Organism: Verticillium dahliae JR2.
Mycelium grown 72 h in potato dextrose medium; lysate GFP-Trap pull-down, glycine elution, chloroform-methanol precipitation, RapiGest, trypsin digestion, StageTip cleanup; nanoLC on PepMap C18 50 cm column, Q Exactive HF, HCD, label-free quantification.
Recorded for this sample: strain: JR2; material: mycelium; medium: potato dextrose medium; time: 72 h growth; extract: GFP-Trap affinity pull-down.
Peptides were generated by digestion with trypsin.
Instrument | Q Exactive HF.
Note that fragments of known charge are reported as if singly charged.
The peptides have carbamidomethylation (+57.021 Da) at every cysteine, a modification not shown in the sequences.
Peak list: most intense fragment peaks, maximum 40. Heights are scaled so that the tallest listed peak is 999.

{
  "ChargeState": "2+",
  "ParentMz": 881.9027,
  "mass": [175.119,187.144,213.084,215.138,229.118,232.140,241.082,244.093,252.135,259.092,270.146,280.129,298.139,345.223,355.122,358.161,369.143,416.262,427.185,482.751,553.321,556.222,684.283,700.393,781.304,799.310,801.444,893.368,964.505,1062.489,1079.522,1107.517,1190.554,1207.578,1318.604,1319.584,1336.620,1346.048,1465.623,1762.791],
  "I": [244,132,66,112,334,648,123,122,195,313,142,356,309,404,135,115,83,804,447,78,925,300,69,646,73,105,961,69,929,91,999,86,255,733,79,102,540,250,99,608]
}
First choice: [Gln->pyro-Glu]-QSVEEQDYTFHALGR
Confidence in the match: firm
Elemental formula: C77H111N21O27 | Calculated mass: 1761.7958 Da | Share of listed intensity explained: 91% | Observed mass: 1761.791 Da | Residues the ladder does not order: Q1-V3
Peak labels:
mz,ion
175.119,y1
229.118,int VE
232.140,y2
241.082,int EE-H2O
244.093,int QD
259.092,int EE
270.146,a3
280.129,b3-H2O
298.139,b3
345.223,y3
358.161,int VEE
416.262,y4
427.185,b4
482.751,y8(2+)
553.321,y5
556.222,b5
684.283,b6
700.393,y6
781.304,b7-H2O
799.310,b7
801.444,y7
964.505,y8
1062.489,y9-NH3
1079.522,y9
1190.554,y10-NH3
1207.578,y10
1318.604,y11-H2O
1319.584,y11-NH3
1336.620,y11
1762.791,precursor